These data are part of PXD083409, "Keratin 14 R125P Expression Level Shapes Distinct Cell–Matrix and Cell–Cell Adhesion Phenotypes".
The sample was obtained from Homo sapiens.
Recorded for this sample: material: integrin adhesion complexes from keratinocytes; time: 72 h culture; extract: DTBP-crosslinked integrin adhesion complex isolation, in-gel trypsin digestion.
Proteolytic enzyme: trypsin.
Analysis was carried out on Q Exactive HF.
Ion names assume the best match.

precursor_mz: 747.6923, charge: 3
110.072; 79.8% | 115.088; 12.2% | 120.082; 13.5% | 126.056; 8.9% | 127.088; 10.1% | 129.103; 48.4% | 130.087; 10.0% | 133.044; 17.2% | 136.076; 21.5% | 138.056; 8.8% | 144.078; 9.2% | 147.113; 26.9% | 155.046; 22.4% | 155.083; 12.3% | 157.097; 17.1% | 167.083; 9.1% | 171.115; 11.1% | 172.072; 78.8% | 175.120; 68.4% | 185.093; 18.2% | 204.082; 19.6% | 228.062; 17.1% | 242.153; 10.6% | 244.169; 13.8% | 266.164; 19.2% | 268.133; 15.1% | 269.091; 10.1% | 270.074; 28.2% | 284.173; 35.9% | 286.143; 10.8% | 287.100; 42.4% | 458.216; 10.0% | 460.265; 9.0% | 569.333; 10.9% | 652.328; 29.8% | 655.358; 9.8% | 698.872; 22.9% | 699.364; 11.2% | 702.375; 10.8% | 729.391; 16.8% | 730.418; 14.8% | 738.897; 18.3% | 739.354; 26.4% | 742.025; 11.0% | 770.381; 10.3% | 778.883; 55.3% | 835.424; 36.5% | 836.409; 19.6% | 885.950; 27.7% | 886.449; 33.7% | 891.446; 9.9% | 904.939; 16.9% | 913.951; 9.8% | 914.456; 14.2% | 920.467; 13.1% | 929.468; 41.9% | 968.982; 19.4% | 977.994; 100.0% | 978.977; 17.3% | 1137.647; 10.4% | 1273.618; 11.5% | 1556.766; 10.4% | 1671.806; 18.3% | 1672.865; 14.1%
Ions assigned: y1 at 147.113; y2 at 284.173; y10 at 1137.647; y10^2 at 569.333; y12^2 at 655.358; y13^2 at 698.872; y14 at 1556.766; y14^2 at 778.883; y15^2 at 835.424; y16^2 at 885.950; y17^2 at 929.468; y18^2 at 977.994; y18^3 at 652.328; b2 at 172.072; b3 at 287.100; y1-18 at 129.103; y1-17 at 130.087; y2-18 at 266.164; y14-17^2 at 770.381; y17-18^2 at 920.467; y18-18^2 at 968.982; b2-17 at 155.046; b3-18 at 269.091; b3-17 at 270.074; a2 at 144.078; prec-17^3 at 742.025; internal PS-28 at 157.097; internal PS-18 at 167.083; internal PS at 185.093; internal PST-18 at 268.133; internal PST at 286.143; imm(H) at 110.072; imm(C(cam)) at 133.044; y16^2 isotope at 886.449
Call: NGDPSTLC(+57.02)SGDSSRPALLEHK
Confidence in the match: 99%
Runners-up: none
Mods: carbamidomethylation on C8; Chemical formula: C91H149N29O35S; Monoisotopic mass: 2240.0492 Da; Share of listed intensity explained: 66%; Bonds covered: 11 of 20; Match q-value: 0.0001; Organism: Homo sapiens; Residues the ladder does not order: N1-G2, G10-D11, S12-E19